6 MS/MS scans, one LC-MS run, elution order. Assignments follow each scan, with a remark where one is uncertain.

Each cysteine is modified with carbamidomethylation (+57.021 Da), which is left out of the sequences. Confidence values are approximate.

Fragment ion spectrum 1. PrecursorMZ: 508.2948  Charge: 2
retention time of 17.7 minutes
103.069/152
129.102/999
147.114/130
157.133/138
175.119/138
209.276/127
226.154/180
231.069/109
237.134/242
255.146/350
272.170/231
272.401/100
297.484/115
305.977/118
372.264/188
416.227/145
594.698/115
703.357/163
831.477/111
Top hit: unassigned
Measured neutral mass: 1014.575 Da

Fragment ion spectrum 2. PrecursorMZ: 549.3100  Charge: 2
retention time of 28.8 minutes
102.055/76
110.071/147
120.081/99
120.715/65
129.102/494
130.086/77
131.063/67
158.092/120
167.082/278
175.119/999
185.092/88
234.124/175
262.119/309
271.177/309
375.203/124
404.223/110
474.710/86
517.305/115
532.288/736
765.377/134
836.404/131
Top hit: no peptide assigned
Measured neutral mass: 1096.605 Da

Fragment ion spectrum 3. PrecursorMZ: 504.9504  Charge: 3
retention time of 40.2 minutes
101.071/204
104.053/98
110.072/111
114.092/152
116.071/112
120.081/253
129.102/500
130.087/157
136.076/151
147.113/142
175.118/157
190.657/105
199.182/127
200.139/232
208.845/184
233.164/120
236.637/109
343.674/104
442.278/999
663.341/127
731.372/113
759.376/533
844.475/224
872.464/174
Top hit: ATIREGMLAQPLGR (leaning, 75%)
Measured neutral mass: 1511.829 Da
Marked peaks: imm Q = 101.071, imm M = 104.053, y1 = 175.118, b4 = 442.278, b7 = 759.376, a8 = 844.475, b8 = 872.464

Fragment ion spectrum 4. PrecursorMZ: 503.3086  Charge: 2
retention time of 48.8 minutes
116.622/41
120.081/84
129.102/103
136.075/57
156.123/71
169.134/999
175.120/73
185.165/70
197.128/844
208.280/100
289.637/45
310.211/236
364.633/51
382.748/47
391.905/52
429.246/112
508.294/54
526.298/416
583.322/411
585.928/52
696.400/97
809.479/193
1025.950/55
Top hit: not identified
Measured neutral mass: 1004.603 Da

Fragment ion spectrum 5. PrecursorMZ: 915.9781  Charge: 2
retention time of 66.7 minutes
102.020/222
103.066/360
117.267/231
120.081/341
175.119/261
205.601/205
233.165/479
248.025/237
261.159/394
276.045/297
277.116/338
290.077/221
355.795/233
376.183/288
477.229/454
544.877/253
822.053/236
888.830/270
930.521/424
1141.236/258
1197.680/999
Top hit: no peptide assigned
Measured neutral mass: 1829.942 Da

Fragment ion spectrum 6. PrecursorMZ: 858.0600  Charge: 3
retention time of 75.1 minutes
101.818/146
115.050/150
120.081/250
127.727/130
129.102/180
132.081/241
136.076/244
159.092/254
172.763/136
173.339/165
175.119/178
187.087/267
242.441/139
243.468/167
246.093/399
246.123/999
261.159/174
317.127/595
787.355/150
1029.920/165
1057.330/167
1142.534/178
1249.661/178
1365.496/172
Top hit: no peptide assigned
Measured neutral mass: 2571.158 Da

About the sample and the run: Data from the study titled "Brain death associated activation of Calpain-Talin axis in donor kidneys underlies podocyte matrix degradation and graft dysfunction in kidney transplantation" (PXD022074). The sample under study is from Homo sapiens. Enzyme used for proteolysis: trypsin. The instrument was Q Exactive HF.